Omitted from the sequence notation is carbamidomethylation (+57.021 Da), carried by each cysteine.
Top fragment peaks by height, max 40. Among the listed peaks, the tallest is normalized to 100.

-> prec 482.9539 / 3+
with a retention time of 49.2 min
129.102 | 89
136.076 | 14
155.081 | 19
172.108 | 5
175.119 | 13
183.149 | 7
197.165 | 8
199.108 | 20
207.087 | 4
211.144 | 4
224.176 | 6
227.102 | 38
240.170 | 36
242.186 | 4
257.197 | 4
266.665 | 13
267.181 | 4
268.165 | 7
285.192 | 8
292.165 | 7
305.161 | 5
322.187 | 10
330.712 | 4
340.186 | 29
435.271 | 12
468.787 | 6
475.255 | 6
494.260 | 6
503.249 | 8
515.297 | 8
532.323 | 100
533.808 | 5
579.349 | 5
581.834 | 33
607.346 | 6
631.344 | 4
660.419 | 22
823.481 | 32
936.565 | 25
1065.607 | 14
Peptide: [Carbamyl]-KIPELYKPIFR
Confidence: 99%
Could also be: n/a
Modifications: carbamylation on the N-terminus | Theoretical neutral mass: 1445.8395 Da | Mass error: +0.3 ppm | Measured neutral mass: 1445.840 Da | Residues the ladder does not order: none
Fragment assignments:
175.119 y(1)
322.187 y(2)
435.271 y(3)
532.323 y(4)
266.665 y(4)^2
660.419 y(5)
330.712 y(5)^2
823.481 y(6)
936.565 y(7)
468.787 y(7)^2
1065.607 y(8)
581.834 y(9)^2
172.108 b(1)
285.192 b(2)
305.161 y(2)-NH3
515.297 y(4)-NH3
267.181 b(2)-H2O
268.165 b(2)-NH3
494.260 b(4)-NH3
607.346 b(5)-NH3
257.197 a(2)
183.149 int IP-CO
199.108 int PE-CO
211.144 int IP
227.102 int PE
292.165 int YK
340.186 int IPE
503.249 int PELY
631.344 int PELYK
136.076 Y immonium

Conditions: Material from Homo sapiens was analysed. Sample conditions: clinical group: histologically normal; time: adult; material: natural killer cells; extract: basic reversed-phase peptide fractionation; method: basic reversed-phase fractionation, LTQ Orbitrap Elite; fraction: 25. Digested with trypsin. Fragment ions were generated by HCD.